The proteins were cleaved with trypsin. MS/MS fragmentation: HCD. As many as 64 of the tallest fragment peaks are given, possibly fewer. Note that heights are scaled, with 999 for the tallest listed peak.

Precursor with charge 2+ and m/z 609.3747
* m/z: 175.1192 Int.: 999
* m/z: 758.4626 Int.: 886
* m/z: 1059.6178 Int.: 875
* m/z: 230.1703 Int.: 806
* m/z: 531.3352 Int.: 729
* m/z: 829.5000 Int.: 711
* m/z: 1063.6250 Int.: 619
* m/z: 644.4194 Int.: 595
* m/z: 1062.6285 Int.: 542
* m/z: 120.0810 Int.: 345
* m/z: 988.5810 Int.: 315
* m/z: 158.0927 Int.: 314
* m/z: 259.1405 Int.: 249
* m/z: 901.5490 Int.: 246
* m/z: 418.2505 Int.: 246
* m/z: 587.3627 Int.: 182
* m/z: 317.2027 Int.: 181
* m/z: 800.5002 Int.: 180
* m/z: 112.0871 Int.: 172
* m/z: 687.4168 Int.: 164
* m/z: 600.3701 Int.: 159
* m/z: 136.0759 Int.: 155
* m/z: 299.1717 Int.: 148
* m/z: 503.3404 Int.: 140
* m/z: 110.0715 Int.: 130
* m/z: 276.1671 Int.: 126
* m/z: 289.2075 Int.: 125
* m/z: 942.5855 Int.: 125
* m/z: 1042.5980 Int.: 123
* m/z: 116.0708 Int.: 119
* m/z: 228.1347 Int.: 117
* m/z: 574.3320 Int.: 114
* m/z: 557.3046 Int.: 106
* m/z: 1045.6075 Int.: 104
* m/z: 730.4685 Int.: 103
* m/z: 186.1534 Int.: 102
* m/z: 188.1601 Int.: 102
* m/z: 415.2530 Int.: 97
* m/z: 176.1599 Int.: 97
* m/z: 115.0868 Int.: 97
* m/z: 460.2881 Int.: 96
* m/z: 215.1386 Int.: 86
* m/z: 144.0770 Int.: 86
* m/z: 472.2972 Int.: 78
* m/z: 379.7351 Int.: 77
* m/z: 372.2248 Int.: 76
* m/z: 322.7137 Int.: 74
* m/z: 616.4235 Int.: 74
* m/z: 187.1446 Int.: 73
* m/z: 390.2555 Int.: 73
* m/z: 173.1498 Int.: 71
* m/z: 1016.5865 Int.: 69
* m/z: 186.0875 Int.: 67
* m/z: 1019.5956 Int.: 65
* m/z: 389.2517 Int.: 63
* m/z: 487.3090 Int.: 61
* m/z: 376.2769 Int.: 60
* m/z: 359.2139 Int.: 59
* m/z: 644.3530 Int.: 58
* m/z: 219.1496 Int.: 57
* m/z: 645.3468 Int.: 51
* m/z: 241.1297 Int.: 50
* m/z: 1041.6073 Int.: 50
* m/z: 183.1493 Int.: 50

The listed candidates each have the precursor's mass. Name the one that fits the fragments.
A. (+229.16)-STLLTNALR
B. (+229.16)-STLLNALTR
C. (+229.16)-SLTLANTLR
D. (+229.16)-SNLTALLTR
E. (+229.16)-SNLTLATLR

It's B: (+229.16)-STLLNALTR.

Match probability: 99%
Fragment matches: Imm-R-NH3 (112.09); y1-NH3 (158.09); y1 (175.12); NA internal (186.09); TL-CO internal (187.14); TL internal (215.14); LN internal (228.13); cleaved tag (230.17); y2-NH3 (259.14); y2 (276.17); a1 (289.21); LNA internal (299.17); b1 (317.20); y3-NH3 (372.22); y3 (389.25); a2 (390.26); b2 (418.25); y4 (460.29); a3 (503.34); b3 (531.34); y5-NH3 (557.30); y5 (574.33); parent-H2O++ (600.37); a4 (616.42); b4 (644.42); y6 (687.42); a5 (730.47); b5 (758.46); y7 (800.50); b6 (829.50); y8 (901.55); b7 (942.59)